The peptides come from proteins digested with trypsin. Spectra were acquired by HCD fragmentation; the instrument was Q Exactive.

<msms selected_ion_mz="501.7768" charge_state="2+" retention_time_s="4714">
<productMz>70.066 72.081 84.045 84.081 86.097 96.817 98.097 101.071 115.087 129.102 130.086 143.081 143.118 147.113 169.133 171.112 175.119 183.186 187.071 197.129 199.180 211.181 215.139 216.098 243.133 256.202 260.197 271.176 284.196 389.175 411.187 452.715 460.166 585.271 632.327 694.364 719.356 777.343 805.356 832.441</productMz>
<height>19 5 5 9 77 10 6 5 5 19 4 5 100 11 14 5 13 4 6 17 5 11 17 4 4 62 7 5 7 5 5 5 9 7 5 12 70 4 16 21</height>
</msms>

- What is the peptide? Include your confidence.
  (+57.02)-LLSQDEIK
Match confidence: 0.85

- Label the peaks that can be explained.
  a_1: 143.118
imm L/I: 86.097
y_6: 719.356
a_2: 256.202
y_7: 832.441
y_1-H2O: 129.102
int EI-CO: 215.139
y_1: 147.113
imm K-NH3: 84.081
int SQDE: 460.166
b_2: 284.196
y_2: 260.197
imm E-H2O: 84.045
b_1: 171.112
imm Q: 101.071
y_5: 632.327
int SQ: 216.098
y_1-NH3: 130.086
int EI: 243.133

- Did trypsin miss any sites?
  Count: 0.